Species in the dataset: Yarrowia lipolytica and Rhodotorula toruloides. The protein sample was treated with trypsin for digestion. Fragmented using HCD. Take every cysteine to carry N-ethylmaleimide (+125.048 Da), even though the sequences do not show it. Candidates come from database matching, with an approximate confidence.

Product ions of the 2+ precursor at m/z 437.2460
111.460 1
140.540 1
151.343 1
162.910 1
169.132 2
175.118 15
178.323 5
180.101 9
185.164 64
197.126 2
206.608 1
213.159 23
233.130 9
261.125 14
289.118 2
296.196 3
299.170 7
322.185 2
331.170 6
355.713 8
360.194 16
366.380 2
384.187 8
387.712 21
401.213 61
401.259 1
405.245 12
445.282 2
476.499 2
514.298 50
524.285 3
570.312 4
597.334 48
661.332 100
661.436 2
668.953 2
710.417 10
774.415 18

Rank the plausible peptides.
VLM(ox)IPER
Conf.: 0.99
Next best: n/a

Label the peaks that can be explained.
y5 661.332
a2 185.164
y3 401.213
y4 514.298
y5-CH4SO 597.334
b2 213.159
y6^2+ 387.712
y6 774.415
b3 360.194
y1 175.118
internal-LM(ox) 261.125
parent-CH4SO^2+ 405.245
y6-CH4SO 710.417
internal-LM(ox)-CO 233.130
y3-NH3 384.187
y6-CH4SO^2+ 355.713
y5-CH4SO^2+ 299.170
y5^2+ 331.170
b3-CH4SO 296.196

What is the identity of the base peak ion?
The peak at m/z 661.332 belongs to y5, i.e. the last 5 residues (MIPER), charge 1+.

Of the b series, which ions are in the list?
b2 and b3.

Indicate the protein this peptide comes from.
Glutamate dehydrogenase (RHTO0S_01e13784g, A0A061AG18, Rhodotorula toruloides), residues 41 to 47 (shared; other genes: 3).